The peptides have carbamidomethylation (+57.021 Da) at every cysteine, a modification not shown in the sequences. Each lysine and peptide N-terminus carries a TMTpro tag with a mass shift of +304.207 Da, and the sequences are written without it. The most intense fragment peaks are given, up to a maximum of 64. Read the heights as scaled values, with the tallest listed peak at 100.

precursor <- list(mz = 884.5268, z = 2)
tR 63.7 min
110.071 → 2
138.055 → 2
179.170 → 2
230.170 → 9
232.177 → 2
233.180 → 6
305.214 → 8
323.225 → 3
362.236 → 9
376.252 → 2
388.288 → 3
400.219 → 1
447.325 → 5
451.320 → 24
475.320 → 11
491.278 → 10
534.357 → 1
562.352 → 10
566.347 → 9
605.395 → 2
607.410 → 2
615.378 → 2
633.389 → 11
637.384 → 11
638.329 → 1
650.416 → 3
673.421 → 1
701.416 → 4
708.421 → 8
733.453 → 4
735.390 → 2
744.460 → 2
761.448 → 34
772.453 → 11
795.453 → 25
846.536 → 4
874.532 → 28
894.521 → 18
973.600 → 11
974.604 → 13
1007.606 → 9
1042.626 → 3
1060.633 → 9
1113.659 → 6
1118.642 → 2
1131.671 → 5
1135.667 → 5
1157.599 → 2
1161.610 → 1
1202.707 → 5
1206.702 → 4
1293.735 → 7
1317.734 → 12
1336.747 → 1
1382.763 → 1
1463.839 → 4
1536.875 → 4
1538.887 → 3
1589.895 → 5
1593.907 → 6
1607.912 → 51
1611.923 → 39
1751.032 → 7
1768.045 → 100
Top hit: GISAQIVSAADK, probability 0.99
Formula: C65[13C]14H136N16[15N]4O24
Theoretical neutral mass: 1767.0387 Da
Precursor error: +0.2 ppm
Bonds covered: 11 of 11
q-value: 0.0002
Precursor neutral mass: 1767.039 Da
Fragment assignments: whole tag (305.214) | b(1) (362.236) | int ISAQ (400.219) | a(2) (447.325) | y(1) (451.320) | b(2) (475.320) | a(3) (534.357) | b(3) (562.352) | y(2) (566.347) | a(4) (605.395) | b(4)-H2O (615.378) | b(4) (633.389) | y(3) (637.384) | y(4) (708.421) | a(5) (733.453) | b(5) (761.448) | y(5) (795.453) | a(6) (846.536) | b(6) (874.532) | y(6) (894.521) | b(7) (973.600) | b(7) isotope (974.604) | y(7) (1007.606) | b(8)-H2O (1042.626) | b(8) (1060.633) | b(9)-H2O (1113.659) | y(8)-NH3 (1118.642) | b(9) (1131.671) | y(8) (1135.667) | b(10) (1202.707) | y(9) (1206.702) | y(10) (1293.735) | b(11) (1317.734) | precursor (1768.045)

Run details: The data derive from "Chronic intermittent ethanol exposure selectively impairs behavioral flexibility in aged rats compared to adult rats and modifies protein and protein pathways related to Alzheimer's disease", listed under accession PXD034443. The specimen is from Rattus norvegicus. The sample: material: hippocampus; time: aged (70 weeks old at start); tmt mix: ethanol gavage and water gavage rats; fraction: 7. Proteins were subjected to digestion with trypsin. Data were collected on Q Exactive HF.